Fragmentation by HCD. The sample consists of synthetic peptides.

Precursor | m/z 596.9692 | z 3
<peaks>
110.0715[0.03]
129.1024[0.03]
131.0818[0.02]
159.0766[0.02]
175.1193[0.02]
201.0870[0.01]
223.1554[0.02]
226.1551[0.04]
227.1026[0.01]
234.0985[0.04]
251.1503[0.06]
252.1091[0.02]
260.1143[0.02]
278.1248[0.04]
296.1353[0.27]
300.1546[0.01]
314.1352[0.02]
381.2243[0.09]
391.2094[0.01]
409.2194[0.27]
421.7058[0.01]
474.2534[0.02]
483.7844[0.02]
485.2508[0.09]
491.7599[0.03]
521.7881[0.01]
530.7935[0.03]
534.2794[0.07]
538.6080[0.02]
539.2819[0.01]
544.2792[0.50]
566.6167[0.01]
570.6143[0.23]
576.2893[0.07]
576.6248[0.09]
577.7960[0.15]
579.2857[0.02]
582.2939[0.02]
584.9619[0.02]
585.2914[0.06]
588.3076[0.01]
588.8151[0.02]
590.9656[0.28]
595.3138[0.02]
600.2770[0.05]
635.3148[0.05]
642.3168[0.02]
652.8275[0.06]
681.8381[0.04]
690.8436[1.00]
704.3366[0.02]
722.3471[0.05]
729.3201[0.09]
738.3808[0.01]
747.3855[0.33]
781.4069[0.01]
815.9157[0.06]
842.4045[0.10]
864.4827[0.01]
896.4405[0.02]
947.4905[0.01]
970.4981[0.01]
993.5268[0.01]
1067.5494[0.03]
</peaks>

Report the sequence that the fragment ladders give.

In neutral form, the 3+ precursor at m/z 596.9692 has a mass of 1787.886 Da.

y series, read from the C-terminus, starting from water plus a proton (19.018):
y1 175.1193: +156.1015 = R
y3 485.2508: +310.1315 = tentatively F + Y, order unknown
y4 600.2770: +115.0262 = D
y5 729.3201: +129.0431 = E
y6 842.4045: +113.0844 = L/I
y7 970.4981: +128.0936 = K
y8 1067.5494: +97.0513 = P
Beyond the last y ion, up to the whole peptide (MH+): 721.34 = an unread stretch

The b ladder begins at 1.007 (a proton) and is read from the N-terminus:
b2 159.0766: +158.0693 = tentatively A + S, or G + T, order unknown
b3 296.1353: +137.0587 = H
b4 409.2194: +113.0841 = L/I
b6 635.3148: +226.0954 = tentatively E + P, order unknown
b7 722.3471: +87.0323 = S
b9 947.4905: +225.1434 = tentatively K + P, order unknown

The steps fix <158.0693>HL<226.0954>SPKLED<310.1315>R, where a mass stands for residues that they leave open. Read L as L or I.

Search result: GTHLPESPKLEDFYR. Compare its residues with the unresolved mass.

158.0693: GT, 158.069 by calculation
226.0954: PE, 226.095 by calculation
310.1315: FY, 310.132 by calculation
Peptide mass: 1787.884 Da (calculated).

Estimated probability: 99%
Explained peaks: y11++ (690.84), y13+++ (544.28), y12++ (747.39), p-H2O+++ (590.97), b3 (296.14), b4 (409.22), y9++ (577.80), y6 (842.40), y5 (729.32), a4 (381.22), y3 (485.25), y8++ (534.28), b12++ (652.83), int(HL) (251.15), y13++ (815.92), b7 (722.35), y4 (600.28), b6 (635.31), b3-H2O (278.12), int(PK) (226.16), y11-H2O++ (681.84), b10++ (530.79), imm H (110.07), y8 (1067.55), int(PES) (314.14), y10++ (642.32), y1 (175.12), int(HL-CO) (223.16), b11++ (595.31), b9++ (474.25), b7-H2O (704.34), a2 (131.08), b2 (159.08), b9 (947.49), b4-H2O (391.21), y12-H2O++ (738.38), y6++ (421.71), b10-H2O++ (521.79), int(PESPK) (539.28), int(PE) (227.10), y7 (970.50)